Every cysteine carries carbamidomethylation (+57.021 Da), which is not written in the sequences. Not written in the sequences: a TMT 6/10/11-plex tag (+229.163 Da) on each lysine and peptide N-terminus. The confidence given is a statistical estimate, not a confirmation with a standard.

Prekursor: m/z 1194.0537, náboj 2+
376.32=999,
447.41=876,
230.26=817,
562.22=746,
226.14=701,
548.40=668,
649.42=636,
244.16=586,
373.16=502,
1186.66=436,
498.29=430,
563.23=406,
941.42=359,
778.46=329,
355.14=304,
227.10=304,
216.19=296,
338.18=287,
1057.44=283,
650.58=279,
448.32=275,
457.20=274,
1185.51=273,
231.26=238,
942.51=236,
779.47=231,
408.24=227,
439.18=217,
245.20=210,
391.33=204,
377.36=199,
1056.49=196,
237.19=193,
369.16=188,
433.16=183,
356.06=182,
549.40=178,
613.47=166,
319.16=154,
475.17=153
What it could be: {"FTNASDDDVAMDEPSLQFR": 0.60}
Fragment assignments: 562.22 y9 2+; 433.16 y3-NH3

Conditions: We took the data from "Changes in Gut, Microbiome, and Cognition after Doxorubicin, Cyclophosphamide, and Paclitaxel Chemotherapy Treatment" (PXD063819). Origin (species): Mus musculus. Digestion was done with trypsin. Source instrument: Orbitrap Eclipse. Low-resolution MS/MS; allow 0.5 m/z on fragment masses.